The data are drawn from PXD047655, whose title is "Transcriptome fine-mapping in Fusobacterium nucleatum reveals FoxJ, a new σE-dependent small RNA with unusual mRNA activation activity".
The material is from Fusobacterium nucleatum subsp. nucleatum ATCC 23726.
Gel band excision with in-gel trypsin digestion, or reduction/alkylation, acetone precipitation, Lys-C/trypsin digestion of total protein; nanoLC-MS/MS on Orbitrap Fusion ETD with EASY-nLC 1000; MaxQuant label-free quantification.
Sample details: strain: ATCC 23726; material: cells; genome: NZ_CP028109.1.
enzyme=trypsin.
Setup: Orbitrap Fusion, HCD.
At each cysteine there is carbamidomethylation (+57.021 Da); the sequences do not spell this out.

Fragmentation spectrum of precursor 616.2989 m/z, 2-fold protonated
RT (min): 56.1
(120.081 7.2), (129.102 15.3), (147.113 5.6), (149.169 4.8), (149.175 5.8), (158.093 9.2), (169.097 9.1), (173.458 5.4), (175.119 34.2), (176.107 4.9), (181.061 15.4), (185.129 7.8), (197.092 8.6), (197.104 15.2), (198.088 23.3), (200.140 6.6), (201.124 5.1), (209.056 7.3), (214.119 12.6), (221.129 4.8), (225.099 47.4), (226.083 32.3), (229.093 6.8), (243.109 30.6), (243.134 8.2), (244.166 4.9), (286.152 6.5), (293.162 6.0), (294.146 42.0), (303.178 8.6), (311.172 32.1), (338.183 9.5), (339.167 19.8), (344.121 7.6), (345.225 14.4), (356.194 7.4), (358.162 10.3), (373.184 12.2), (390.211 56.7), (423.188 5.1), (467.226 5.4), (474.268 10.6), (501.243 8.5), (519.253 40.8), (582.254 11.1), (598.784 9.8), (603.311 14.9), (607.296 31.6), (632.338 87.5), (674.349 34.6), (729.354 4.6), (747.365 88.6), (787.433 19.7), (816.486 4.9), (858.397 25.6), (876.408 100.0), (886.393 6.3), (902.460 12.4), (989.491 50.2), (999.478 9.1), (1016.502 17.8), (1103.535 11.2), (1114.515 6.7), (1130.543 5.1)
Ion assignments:
175.119: y1
303.178: y3
390.211: y4
519.253: y5
632.338: y6
747.365: y7
876.408: y8
989.491: y9
1103.535: y10
243.109: b2
356.194: b3
158.093: y1-NH3
286.152: y3-NH3
373.184: y4-NH3
501.243: y5-H2O
729.354: y7-H2O
858.397: y8-H2O
225.099: b2-H2O
226.083: b2-NH3
338.183: b3-H2O
339.167: b3-NH3
467.226: b4-H2O
582.254: b5-H2O
607.296: parent-H2O++
243.134: internal IE
358.162: internal IED
Interpretation: QNIEDLESGAR
Conf.: confident
Mods: none | Chemical formula: C49H82N16O21 | Calculated mass: 1230.5840 Da | Precursor mass error: -0.6 ppm | Cleavages seen: 9 of 10 | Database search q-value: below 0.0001 | Source protein: Cysteine--tRNA ligase (cysS, Q8RIK9) | Location: 159-169 | Species: Fusobacterium nucleatum | Neutral mass: 1230.583 Da | Order not shown by the fragments: G9-A10